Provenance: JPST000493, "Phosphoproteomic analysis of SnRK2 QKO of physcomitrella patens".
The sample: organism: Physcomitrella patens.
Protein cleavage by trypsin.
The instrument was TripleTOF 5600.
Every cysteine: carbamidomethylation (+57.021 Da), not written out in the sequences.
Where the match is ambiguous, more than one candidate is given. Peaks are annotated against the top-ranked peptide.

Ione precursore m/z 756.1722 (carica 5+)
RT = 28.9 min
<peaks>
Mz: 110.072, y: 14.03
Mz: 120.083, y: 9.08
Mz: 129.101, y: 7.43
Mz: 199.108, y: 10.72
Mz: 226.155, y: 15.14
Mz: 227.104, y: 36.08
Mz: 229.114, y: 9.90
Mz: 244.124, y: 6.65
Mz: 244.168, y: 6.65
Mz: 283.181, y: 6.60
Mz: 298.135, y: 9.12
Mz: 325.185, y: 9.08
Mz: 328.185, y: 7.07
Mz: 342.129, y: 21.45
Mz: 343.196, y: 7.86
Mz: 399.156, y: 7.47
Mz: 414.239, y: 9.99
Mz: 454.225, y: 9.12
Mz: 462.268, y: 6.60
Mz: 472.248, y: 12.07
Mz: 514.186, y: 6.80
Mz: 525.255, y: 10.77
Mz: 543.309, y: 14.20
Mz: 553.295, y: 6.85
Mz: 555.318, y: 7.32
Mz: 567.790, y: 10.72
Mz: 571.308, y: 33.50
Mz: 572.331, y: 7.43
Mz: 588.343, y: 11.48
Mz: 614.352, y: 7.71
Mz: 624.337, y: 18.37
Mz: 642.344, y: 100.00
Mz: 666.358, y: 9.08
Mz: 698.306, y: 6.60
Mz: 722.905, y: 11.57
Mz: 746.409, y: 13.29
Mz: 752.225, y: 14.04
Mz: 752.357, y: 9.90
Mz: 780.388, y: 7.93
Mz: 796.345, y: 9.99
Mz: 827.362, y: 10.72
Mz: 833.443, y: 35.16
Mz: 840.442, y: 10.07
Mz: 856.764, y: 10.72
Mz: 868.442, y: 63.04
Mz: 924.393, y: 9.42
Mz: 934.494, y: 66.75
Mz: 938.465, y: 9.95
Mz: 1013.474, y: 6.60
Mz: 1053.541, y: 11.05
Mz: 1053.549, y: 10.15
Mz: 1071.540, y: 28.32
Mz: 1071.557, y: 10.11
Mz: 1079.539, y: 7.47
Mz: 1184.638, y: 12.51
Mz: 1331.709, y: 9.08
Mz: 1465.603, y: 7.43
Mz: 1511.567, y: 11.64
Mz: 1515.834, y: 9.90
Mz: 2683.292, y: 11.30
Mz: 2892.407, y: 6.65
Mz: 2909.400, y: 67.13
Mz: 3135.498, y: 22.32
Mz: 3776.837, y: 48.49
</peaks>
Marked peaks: 244.168 y2 | 588.343 y5 | 746.409 y7 | 833.443 y8 | 934.494 y9 | 1071.557 y10 | 1184.638 y11 | 1331.709 y12 | 666.358 y12^2 | 722.905 y13^2 | 1515.834 y14 | 1079.539 y20^2 | 856.764 y25^3 | 2683.292 y26 | 2909.400 y28 | 1013.474 y29^3 | 3135.498 y30 | 343.196 b3 | 472.248 b4 | 571.308 b5 | 642.344 b6 | 868.442 b8 | 129.101 y1-H2O | 226.155 y2-H2O | 1053.541 y10-H2O | 2892.407 y28-NH3 | 227.104 b2-NH3 | 325.185 b3-H2O | 454.225 b4-H2O | 553.295 b5-H2O | 624.337 b6-H2O | 614.352 a6 | 840.442 a8 | 3776.837 precursor | 328.185 int(VEV) | 342.129 int(PED) | 110.072 H immonium | 120.083 F immonium
Candidate sequences: {"DKVEVAPEPEDGAGPKPDEGDEALFLHTSGTTSRPK": "very strong"}
Modifications: none; Elemental formula: C162H254N44O60; Monoisotopic mass: 3775.8177 Da; Mass error: +1.8 ppm; Share of listed intensity explained: 75%; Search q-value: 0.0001; Neutral mass: 3775.825 Da